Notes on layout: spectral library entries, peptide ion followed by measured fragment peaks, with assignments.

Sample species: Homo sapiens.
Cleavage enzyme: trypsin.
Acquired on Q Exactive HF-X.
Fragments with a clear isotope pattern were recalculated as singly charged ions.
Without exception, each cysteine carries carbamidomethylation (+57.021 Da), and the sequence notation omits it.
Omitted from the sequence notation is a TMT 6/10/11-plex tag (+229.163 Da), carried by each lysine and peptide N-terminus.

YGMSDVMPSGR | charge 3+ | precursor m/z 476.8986
104.053 215 imm M
110.072 205
112.087 92 imm R-17
115.087 59
116.071 65
120.081 999
145.061 210
158.093 139 y1-17
159.092 173
175.119 478 y1
185.165 66
193.640 114
200.104 73 y4-17^2
201.124 65
208.617 86 y4^2
230.171 754 whole tag
244.164 191
248.181 79
285.214 58
313.208 89
317.203 108
319.173 121 y3
330.235 106
343.250 84
344.214 100
376.277 324
377.207 119
377.240 100
388.232 133
394.234 60
399.200 70 y4-17
413.272 249
416.226 663 y4
430.287 134
448.278 115
450.256 154 b2
459.314 163
487.309 178
498.289 417
502.319 148
515.316 146
547.267 116 y5
556.331 103
562.320 197
574.341 191
581.298 74 b3
605.327 60
625.352 69
633.379 151
643.363 268
661.374 347
676.301 67
698.461 184
702.435 252
755.423 68
783.357 685 b5
814.490 103
899.578 135
914.577 63
927.575 237
1040.659 184
1154.702 223
1271.760 241
1428.885 791
ID confidence: confident, 99%

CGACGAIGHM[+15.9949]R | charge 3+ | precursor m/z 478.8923
101.071 95
110.072 999 imm H
112.087 77 imm R-17
115.087 77
116.017 78
133.043 260 imm C(cam)
136.076 89
137.039 86
158.093 151 y1-17
173.150 80
175.120 500 y1
195.088 112
214.841 622
214.851 69
221.103 49
224.115 97
226.622 51 y4-64^2
230.171 424 whole tag
241.988 84
250.989 321
258.157 93 y2-64
258.621 110 y4^2
294.145 257
314.166 141
322.919 232
340.929 178
362.207 60 a1
390.202 347 b1
393.885 83
402.215 169
407.228 54
408.230 70
413.871 54
419.241 205
420.895 217
447.223 402 b2
452.238 746 y4-64
473.299 94
485.734 52
490.265 367 a3
509.320 54
516.236 239 y4
518.261 609 b3
548.299 54
565.321 221 y5-64
587.281 62
595.725 52
610.297 166
618.000 52
628.326 334
631.884 49
639.384 237
644.304 127
650.295 84 a4
678.292 71 b4
692.358 97
693.379 185 y7-64
735.313 343 b5
806.350 214 b6
892.484 401
1120.635 81
1206.640 619
1279.773 328
1434.892 643
ID confidence: confident, 99%

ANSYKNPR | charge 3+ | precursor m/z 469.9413
110.071 58
112.087 72 imm R-17
115.087 38
116.071 25
136.062 13
136.076 126 imm Y
140.082 44
158.093 49 y1-17
166.087 30
175.119 180 y1
188.160 20
212.140 20
215.072 176
230.171 390 whole tag
247.112 17
247.197 26
255.146 150 y2-17
272.172 97 y2
301.208 49 b1
313.244 17
322.151 13
369.188 47 y3-17
376.276 20
386.217 19 y3
400.073 19
415.251 57 b2
447.314 50
458.615 13
463.940 16 prec-18^3
464.269 22 prec-17^3
472.309 29
474.289 21 a3
496.209 13
502.283 119 b3
520.320 22
546.381 16
554.310 37 y7^2
560.858 20
603.357 16
618.339 39
629.418 28
637.354 16 a4
655.359 15
665.343 18 b4
682.373 51
683.443 18
818.824 13
889.662 13
979.521 16
994.611 122 a5
1022.605 211 b5
1093.562 148
1097.582 67
1099.575 62
1108.654 100 a6
1120.088 14
1136.649 216 b6
1178.649 67
1232.665 66
1250.686 762
1253.696 418
1304.988 15
1308.476 13
1407.813 999 prec
ID confidence: confident, 99%